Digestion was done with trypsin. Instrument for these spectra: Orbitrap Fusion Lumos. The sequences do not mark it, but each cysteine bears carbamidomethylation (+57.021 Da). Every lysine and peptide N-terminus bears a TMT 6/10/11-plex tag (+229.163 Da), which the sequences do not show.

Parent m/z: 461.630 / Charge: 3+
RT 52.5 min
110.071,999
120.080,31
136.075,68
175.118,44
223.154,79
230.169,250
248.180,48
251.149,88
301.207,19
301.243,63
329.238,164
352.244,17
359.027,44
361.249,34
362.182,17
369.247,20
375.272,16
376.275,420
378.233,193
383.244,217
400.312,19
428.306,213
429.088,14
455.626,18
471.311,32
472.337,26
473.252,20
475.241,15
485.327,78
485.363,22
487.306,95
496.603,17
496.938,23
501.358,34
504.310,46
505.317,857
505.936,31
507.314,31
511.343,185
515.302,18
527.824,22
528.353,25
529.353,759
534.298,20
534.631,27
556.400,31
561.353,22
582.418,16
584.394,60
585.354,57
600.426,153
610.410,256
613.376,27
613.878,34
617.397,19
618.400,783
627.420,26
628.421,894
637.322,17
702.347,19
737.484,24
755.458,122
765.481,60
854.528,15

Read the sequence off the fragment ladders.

In neutral form, the 3+ precursor at m/z 461.630 has a mass of 1381.868 Da.

The y series goes from the C-terminus, and its starting value is water plus a proton (19.018):
y1 376.275: +357.257 = K(+229.16)
y2 505.317: +129.042 = E
y3 618.400: +113.083 = L/I
y4 755.458: +137.058 = H
y5 854.528: +99.070 = V
Difference between MH+ and the last y ion: 528.35 = unidentified residues

b ladder as read from the N-terminus, with a proton (1.007) as the base:
b1 329.238: +328.231 = V with the terminal +229.16
b2 428.306: +99.068 = V
b3 529.353: +101.047 = T
b4 628.421: +99.068 = V
b5 765.481: +137.060 = H
Whole peptide (MH+, less water) minus the last b ion: 599.38 = unidentified residues

VVTVHLEK is the matched peptide, and its calculated mass is 1381.870 Da. The steps do not tell L from I, so the letters chosen there are not shown by the ladders.

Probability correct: 0.99
Explained peaks:
- 110.071: H immonium
- 223.154: internal HL-CO
- 230.169: cleaved tag
- 251.149: internal HL
- 301.243: a1
- 329.238: b1
- 376.275: y1
- 378.233: y4++
- 383.244: b5++
- 400.312: a2
- 428.306: b2
- 455.626: precursor-H2O+++
- 487.306: y2-H2O
- 501.358: a3
- 504.310: b7++
- 505.317: y2
- 511.343: b3-H2O
- 527.824: y7++
- 529.353: b3
- 600.426: a4
- 610.410: b4-H2O
- 618.400: y3
- 628.421: b4
- 737.484: a5
- 755.458: y4
- 765.481: b5
- 854.528: y5